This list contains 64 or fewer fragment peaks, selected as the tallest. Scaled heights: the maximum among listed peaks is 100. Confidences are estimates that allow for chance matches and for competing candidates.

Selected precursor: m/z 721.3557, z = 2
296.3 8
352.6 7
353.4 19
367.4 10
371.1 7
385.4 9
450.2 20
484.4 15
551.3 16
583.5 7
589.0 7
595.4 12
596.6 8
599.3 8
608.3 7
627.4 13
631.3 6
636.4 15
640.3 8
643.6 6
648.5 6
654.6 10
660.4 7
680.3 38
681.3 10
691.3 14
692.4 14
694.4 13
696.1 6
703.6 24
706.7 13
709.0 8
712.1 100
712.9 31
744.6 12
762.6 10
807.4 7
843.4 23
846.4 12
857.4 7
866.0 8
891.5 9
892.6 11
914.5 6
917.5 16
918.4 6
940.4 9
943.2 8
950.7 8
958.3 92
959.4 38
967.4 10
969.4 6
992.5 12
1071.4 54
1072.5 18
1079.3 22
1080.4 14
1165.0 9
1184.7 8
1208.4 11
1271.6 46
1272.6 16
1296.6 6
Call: AVSLIDYETSESK 0.99
Modified residues: none
Calculated mass: 1440.6984 Da
Error: -1.1 ppm
Bonds covered: 9 of 12
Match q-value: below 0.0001
Observed mass: 1440.697 Da
Fragment annotation:
353.4 b4-18
450.2 y4
484.4 b5
551.3 y5
599.3 b6
636.4 y11^2
680.3 y6
681.3 y6 isotope
712.1 parent-18^2
843.4 y7
891.5 b8
958.3 y8
959.4 y8 isotope
992.5 b9
1071.4 y9
1072.5 y9 isotope
1184.7 y10
1208.4 b11
1271.6 y11
1272.6 y11 isotope

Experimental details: The study's record names Bathymodiolus thermophilus and Bathymodiolus azoricus. Recorded for this sample: material: gill tissue. Cleaved with trypsin. MS2 resolution: low (0.5 m/z tolerance).